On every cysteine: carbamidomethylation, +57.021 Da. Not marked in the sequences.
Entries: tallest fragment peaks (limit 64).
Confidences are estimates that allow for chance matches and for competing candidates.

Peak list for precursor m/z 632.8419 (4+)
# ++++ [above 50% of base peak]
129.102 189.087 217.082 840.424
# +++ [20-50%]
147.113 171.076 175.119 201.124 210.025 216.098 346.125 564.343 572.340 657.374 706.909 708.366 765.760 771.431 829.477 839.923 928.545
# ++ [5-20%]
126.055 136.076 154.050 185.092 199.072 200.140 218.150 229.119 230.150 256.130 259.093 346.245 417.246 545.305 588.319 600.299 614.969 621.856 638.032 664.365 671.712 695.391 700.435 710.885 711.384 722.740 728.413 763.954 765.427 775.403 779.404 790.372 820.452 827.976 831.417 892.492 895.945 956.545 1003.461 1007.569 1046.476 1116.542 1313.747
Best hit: SEEVATKEELVADAKVEKPEKAK
Est. probability: 0.99
Alternatives: none in contention
Molecular formula: C109H186N28O40
Theoretical neutral mass: 2527.3381 Da
Precursor error: +0.2 ppm
Bonds covered: 19 of 22
From protein: Neurofilament medium polypeptide (NEFM, P07197)
Protein positions: 592-614
Peak labels: y1-H2O 129.102 | y1 147.113 | a2 189.087 | b2-H2O 199.072 | y2-H2O 200.140 | y2-NH3 201.124 | b2 217.082 | y2 218.150 | EV internal 229.119 | TK internal 230.150 | EE internal 259.093 | b3 346.125 | y3 346.245 | y10^2 564.343 | y5 572.340 | y11^2 621.856 | y17^3 638.032 | y12^2 657.374 | y18^3 671.712 | y19^3 695.391 | y6 700.435 | y13^2 706.909 | y20^3 728.413 | y21^3 771.431 | y15^2 827.976 | y7 829.477 | y16^2 892.492 | y8 928.545 | y17^2 956.545 | b9 1003.461 | b10 1116.542 | y12 1313.747

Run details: The sample was taken from Homo sapiens. Digestion of the proteins employed trypsin. The technique used to fragment the peptides was HCD.